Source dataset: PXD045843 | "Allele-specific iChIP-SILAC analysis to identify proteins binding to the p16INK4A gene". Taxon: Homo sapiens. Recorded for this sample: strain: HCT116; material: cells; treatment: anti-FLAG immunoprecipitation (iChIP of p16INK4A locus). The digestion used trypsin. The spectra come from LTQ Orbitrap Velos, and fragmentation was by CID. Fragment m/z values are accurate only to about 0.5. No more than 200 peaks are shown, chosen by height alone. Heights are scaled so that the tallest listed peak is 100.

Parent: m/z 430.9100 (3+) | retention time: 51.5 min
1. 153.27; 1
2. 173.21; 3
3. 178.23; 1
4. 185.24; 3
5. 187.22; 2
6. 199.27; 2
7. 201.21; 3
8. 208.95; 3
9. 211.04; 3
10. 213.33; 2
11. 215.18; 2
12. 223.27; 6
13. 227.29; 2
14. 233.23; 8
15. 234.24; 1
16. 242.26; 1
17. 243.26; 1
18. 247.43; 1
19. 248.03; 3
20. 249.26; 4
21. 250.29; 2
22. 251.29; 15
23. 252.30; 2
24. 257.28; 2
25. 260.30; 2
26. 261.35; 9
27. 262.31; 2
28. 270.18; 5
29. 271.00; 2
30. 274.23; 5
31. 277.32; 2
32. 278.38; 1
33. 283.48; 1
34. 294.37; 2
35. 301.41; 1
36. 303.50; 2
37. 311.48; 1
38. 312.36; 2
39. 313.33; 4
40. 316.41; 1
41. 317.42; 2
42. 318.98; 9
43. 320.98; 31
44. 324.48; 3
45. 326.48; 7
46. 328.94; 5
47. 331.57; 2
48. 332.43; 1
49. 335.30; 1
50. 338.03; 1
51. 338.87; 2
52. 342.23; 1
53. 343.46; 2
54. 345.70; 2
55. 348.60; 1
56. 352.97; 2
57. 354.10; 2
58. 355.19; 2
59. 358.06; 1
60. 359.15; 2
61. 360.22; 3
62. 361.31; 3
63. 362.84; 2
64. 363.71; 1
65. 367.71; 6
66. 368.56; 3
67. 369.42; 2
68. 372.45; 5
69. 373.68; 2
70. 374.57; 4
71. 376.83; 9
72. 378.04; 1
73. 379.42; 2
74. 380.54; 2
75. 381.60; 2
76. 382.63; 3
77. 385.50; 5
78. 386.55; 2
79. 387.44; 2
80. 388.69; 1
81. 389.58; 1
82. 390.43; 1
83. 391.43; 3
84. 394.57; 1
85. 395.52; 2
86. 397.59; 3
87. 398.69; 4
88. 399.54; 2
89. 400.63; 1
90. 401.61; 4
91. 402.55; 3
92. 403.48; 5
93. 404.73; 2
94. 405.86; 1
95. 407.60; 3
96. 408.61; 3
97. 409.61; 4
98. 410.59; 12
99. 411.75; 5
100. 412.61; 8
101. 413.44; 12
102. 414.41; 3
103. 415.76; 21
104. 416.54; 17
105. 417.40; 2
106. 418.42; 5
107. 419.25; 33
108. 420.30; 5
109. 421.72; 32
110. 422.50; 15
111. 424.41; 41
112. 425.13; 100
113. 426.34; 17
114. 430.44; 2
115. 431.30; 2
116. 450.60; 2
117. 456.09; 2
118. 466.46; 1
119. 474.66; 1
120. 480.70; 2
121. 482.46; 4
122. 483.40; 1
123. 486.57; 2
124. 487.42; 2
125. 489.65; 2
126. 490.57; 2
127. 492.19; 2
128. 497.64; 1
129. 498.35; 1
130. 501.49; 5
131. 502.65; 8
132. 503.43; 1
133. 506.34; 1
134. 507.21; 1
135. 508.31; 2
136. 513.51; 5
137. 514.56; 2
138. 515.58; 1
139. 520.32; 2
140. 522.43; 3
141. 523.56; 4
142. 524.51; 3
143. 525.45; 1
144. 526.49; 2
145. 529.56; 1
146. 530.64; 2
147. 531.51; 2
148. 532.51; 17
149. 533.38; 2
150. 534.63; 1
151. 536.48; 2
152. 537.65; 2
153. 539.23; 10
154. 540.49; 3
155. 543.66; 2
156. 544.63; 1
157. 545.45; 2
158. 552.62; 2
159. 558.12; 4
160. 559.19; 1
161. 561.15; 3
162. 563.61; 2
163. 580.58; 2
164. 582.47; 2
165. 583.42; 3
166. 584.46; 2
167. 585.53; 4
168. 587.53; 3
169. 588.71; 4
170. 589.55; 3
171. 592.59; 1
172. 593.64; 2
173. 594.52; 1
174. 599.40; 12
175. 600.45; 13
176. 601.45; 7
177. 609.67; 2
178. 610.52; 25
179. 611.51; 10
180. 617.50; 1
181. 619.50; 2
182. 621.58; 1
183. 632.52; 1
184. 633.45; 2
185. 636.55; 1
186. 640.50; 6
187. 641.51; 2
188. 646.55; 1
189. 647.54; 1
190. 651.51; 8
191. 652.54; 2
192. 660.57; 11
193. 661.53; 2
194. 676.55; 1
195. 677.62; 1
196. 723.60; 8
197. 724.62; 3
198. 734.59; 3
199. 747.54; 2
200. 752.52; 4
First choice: ASHLLETLLC(cam)K(+6) [probable]
PTMs: carbamidomethylation on C10 and a heavy SILAC label on K11 | Elemental formula: C50[13C]6H97N15O17S | Theoretical neutral mass: 1289.7109 Da | Matched intensity: 24% | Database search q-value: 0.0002 | Protein: CCAAT/enhancer-binding protein zeta (CEBPZ, Q03701) | Location: 402-412 | Measured neutral mass: 1289.708 Da
Marked peaks: 425.13 is precursor-H2O+++, 424.41 is b8-H2O++, 320.98 is y5++, 610.52 is y10++, 539.23 is y4, 376.83 is b7++